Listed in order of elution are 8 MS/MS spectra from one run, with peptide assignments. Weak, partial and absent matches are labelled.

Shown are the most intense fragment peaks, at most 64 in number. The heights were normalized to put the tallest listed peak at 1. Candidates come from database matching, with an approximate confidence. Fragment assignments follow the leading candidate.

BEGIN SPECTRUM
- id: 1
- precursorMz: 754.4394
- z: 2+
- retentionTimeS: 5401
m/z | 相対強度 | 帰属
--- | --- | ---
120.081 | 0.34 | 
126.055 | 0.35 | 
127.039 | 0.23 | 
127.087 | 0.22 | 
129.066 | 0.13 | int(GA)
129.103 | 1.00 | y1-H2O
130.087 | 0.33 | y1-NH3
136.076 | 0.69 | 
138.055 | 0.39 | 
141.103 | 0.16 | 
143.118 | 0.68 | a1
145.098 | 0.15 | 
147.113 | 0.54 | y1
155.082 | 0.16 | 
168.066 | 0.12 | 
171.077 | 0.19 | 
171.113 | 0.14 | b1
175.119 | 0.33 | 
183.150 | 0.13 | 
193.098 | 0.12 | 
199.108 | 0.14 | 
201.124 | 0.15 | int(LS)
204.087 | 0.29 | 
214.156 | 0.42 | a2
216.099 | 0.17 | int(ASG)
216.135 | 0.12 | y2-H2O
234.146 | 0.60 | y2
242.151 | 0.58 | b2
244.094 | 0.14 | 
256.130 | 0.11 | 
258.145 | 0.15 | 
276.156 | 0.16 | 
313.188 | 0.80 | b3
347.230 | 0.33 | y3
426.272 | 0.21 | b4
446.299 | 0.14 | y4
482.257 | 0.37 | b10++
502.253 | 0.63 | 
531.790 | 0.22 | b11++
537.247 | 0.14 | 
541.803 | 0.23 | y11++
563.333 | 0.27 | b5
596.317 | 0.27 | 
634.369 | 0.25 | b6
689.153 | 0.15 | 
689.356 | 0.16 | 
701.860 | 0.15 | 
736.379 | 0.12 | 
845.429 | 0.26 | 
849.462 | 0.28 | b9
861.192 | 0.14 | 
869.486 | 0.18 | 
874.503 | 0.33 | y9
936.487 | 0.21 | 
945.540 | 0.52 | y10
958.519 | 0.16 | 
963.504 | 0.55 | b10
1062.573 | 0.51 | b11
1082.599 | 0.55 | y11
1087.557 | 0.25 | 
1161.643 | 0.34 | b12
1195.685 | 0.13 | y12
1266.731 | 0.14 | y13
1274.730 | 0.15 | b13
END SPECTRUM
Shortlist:
- [+57.0215]-LAALHASGANVVLSK	0.80

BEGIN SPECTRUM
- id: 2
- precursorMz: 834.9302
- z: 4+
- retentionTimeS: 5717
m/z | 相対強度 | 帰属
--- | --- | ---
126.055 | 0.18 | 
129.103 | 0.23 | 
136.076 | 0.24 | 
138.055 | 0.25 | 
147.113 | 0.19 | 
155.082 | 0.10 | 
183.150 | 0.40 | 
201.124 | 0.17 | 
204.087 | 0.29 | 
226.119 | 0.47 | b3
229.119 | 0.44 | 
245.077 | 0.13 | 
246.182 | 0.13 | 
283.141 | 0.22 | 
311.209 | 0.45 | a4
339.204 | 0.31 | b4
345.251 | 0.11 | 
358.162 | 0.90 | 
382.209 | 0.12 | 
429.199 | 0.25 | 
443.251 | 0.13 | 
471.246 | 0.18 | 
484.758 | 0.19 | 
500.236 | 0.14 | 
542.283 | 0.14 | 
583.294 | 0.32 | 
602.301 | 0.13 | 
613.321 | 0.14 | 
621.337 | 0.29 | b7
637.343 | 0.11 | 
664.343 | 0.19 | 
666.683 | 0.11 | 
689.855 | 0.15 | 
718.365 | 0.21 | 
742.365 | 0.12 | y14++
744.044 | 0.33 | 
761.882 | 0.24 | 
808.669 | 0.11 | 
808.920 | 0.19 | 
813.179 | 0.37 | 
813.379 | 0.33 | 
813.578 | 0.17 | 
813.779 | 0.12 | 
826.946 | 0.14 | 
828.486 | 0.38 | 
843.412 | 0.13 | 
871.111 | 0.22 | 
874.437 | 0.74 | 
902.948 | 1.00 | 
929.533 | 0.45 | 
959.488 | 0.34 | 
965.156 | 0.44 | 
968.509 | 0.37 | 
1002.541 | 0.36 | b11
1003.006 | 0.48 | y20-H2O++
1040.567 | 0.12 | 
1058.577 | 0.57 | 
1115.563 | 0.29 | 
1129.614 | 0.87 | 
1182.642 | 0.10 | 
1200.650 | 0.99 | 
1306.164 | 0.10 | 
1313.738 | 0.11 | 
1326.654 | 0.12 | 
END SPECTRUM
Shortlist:
- AGPIPGQPGLNPQSLGPQSGPGQGAPPH[+57.0215]PGQMPR	0.25
- EVPSLKMNNGRDM[+15.9949]PAIGLGTYLGFDQNGVVK	0.10
- AGPIPGQPGLNPQSLGPQSGPGQGAPPHPGQM[+57.0215]PR	0.05

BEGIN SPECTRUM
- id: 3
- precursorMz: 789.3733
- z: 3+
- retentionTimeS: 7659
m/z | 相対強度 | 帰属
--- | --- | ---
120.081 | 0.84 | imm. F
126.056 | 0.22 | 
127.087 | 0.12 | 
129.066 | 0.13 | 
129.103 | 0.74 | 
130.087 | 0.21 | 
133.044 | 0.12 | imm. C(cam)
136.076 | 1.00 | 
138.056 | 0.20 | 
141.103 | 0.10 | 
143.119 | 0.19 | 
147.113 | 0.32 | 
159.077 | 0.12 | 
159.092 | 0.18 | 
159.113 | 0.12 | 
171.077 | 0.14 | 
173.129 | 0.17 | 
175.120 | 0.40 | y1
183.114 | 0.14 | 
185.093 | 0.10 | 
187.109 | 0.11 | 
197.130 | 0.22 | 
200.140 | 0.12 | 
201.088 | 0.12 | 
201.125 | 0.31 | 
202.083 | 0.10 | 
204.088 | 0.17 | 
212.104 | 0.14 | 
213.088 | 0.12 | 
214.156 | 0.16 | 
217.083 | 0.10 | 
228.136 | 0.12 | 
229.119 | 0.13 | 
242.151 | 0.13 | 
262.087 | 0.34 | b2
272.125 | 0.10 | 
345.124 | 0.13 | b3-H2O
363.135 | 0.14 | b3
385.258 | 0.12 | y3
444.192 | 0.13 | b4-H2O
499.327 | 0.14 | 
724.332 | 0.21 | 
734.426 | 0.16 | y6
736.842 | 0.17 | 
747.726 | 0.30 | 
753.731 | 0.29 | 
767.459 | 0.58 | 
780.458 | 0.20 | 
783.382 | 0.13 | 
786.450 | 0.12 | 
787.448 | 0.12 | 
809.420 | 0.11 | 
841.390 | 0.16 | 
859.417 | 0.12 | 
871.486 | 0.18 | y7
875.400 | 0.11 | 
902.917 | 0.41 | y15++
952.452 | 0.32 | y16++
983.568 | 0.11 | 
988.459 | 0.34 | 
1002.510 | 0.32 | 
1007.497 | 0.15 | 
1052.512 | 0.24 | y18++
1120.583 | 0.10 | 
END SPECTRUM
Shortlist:
- TC[+57.0215]TVVSAEEDC[+57.0215]ELHTFTPLR picked at isotope +1	0.90

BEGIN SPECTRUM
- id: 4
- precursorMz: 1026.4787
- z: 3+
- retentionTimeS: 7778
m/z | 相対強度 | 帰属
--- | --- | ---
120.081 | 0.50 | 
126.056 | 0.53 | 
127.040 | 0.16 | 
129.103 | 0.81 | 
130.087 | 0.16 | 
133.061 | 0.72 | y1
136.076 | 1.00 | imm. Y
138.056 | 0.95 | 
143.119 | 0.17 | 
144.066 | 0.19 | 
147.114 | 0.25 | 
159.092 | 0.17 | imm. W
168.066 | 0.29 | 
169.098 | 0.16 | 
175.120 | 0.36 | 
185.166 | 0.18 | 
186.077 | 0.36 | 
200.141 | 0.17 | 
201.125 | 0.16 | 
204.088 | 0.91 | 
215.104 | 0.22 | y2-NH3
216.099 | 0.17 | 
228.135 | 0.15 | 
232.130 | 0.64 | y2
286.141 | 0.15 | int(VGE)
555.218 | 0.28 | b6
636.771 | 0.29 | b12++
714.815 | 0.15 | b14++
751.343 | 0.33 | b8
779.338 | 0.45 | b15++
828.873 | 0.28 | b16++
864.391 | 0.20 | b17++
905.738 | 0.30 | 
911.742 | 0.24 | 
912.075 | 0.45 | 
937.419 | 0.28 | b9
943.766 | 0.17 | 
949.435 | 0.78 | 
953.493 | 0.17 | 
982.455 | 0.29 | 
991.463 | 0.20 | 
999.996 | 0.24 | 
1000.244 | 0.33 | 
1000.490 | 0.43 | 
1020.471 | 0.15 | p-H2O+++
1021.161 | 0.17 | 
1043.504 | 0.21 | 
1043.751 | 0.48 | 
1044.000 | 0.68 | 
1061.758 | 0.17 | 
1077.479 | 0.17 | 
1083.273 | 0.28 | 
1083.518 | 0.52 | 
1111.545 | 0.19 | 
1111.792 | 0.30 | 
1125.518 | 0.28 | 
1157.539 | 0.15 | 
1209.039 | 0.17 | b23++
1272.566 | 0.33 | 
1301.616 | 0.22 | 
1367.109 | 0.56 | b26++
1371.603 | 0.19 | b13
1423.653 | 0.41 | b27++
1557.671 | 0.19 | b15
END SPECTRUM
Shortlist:
- TGDGSHPVWGYDVGEVATEDKTDTTNLVN	0.90

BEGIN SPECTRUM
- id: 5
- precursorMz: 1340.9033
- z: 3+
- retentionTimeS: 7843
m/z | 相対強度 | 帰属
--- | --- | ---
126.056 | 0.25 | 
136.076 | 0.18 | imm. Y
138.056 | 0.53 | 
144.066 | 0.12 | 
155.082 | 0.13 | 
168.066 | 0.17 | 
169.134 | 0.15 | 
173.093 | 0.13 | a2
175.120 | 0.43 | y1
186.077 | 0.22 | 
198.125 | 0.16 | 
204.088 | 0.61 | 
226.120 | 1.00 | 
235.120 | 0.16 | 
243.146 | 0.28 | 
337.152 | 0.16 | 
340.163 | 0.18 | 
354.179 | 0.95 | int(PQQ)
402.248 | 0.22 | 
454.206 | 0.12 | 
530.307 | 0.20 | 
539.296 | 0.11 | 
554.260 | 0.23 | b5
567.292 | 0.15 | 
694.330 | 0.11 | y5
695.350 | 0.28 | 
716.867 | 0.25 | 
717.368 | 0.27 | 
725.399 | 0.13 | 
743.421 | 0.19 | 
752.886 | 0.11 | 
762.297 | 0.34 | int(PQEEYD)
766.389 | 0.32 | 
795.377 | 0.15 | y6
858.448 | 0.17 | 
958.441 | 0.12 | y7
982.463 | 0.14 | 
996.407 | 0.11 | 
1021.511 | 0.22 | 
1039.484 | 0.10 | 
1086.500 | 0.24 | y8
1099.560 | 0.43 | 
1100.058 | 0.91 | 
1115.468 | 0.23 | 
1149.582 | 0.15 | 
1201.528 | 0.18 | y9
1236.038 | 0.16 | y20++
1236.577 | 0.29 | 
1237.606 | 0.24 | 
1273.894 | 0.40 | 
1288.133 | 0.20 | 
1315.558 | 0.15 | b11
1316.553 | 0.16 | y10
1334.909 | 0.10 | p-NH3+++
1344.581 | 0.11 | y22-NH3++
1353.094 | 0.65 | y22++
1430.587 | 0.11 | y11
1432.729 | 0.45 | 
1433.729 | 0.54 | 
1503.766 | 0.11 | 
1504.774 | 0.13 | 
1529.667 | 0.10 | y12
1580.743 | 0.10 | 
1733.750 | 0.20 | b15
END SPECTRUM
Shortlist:
- AEPQQPQEEYDPHPSYQFGFDVNDDQYTNYQNR picked at isotope +1	0.80
- AEPQQPQ[+0.9840]EEYDPHPSYQFGFDVNDDQYTNYQNR	0.05

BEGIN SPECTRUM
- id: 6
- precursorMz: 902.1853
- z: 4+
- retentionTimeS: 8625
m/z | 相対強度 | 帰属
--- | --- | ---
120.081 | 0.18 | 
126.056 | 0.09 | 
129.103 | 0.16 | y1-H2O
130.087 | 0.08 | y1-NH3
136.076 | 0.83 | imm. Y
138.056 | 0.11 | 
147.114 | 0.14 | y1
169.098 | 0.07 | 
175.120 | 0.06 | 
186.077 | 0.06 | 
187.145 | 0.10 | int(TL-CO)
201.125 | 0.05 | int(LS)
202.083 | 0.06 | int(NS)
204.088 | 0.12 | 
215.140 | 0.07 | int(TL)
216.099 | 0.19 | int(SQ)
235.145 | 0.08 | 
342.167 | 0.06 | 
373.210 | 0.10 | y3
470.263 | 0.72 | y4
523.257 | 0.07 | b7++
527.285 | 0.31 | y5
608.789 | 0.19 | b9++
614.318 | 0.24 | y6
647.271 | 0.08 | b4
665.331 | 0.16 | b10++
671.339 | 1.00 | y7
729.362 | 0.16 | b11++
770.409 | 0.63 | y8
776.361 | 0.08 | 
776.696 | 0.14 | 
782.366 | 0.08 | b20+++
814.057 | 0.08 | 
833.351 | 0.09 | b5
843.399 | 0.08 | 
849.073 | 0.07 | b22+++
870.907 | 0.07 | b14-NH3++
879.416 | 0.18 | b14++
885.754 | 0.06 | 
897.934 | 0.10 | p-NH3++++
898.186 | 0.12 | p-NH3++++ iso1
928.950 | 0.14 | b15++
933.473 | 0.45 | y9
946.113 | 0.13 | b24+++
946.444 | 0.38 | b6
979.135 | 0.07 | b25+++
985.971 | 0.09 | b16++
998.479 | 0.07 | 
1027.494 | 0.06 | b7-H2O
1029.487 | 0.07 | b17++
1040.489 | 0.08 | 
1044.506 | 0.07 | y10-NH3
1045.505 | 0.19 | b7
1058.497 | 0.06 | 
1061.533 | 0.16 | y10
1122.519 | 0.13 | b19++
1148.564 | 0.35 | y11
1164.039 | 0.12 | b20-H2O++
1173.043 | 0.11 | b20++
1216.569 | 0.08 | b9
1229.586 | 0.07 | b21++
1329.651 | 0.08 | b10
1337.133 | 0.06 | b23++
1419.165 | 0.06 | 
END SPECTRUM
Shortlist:
- EWHH[+57.0215]WLVGNIQGNEVNSGETLSQYVGSGPPEK	0.30
- EWH[+57.0215]HWLVGNIQGNEVNSGETLSQYVGSGPPEK	0.30
- [+57.0215]-EWHHWLVGNIQGNEVNSGETLSQYVGSGPPEK	0.10
These differ only in where the modification sits.

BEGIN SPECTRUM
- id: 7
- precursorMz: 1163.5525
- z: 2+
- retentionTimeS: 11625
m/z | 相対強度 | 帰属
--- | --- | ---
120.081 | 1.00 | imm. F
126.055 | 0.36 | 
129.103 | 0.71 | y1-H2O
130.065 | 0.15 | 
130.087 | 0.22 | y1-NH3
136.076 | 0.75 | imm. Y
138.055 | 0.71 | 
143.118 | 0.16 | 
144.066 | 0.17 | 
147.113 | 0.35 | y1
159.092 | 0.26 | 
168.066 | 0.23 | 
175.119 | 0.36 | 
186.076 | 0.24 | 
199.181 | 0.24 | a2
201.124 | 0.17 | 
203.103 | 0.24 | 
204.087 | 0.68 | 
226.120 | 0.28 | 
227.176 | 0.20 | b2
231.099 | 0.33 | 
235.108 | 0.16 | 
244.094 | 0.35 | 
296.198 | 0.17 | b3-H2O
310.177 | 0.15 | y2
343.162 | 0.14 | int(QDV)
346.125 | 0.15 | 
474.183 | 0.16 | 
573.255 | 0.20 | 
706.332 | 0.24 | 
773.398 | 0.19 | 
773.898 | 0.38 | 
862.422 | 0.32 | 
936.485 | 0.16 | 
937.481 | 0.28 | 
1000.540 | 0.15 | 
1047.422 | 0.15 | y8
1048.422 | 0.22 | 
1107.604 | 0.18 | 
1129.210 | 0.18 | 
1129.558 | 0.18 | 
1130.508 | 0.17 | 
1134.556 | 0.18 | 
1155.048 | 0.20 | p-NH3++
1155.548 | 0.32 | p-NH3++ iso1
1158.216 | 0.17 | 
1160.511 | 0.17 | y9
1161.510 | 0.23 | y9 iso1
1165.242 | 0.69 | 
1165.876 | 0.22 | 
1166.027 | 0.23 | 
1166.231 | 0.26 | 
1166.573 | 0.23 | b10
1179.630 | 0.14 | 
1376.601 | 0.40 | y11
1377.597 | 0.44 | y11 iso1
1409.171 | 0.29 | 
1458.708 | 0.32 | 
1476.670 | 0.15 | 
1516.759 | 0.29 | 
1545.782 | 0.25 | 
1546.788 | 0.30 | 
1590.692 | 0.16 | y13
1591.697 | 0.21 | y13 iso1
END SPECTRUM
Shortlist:
- ILSFFQDVSQ[+0.9840]LNTDDEYYK	0.75
- ILSFFQDVSQLN[+0.9840]TDDEYYK	0.10
These differ only in where the modification sits.

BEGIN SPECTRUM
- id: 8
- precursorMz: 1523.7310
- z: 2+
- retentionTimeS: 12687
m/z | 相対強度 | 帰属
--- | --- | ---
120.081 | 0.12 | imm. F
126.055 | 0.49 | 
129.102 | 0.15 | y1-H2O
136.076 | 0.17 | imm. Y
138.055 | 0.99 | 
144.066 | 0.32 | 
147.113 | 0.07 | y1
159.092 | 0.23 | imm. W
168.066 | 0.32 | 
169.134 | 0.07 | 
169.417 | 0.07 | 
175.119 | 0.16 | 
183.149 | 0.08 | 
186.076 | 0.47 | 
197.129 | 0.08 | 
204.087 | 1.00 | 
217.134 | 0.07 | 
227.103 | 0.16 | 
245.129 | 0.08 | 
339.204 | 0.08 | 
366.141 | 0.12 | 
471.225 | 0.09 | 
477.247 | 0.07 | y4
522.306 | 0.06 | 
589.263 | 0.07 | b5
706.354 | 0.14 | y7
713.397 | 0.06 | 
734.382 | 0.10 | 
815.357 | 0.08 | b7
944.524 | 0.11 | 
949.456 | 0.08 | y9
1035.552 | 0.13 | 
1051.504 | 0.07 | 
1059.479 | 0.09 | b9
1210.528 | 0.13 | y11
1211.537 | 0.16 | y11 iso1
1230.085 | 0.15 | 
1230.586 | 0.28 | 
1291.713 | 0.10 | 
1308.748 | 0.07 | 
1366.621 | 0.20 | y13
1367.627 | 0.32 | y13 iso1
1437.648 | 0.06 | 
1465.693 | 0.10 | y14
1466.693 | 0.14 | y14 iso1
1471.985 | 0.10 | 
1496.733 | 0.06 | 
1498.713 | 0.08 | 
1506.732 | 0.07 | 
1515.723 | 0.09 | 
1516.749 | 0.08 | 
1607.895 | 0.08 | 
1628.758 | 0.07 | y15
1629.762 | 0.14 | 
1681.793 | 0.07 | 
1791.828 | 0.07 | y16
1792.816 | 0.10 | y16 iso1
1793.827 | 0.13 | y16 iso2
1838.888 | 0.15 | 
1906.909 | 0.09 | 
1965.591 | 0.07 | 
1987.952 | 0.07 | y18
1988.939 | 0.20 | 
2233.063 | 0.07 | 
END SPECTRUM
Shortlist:
- ISWSDPEPFPVYYVGVC[+57.0215]TGWGATGSWK	0.90

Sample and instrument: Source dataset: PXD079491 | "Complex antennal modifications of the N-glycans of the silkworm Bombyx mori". The sample derives from Bombyx mori. The study characterises the N-glycome and N-glycoproteome of the silkworm Bombyx mori larvae and pupae, including virus-susceptible and virus-resistant strains, and finds glucuronylated and phosphorylcholine-modified glycans. The deposited run is a HILIC-enriched tryptic glycopeptide sample used to identify which proteins carry these glycans. Silkworm proteins, HILIC-enriched and trypsin-digested in solution (or gel bands in-gel digested), run on an Ultimate 3000 nano-HPLC with PepMap precolumn and a Q Exactive HF by LC-MS/MS. Sample details: extract: HILIC glycopeptide enrichment, trypsin in-solution digest. Protease for the digest: trypsin. Mass spectrometer Q Exactive HF, fragmentation HCD.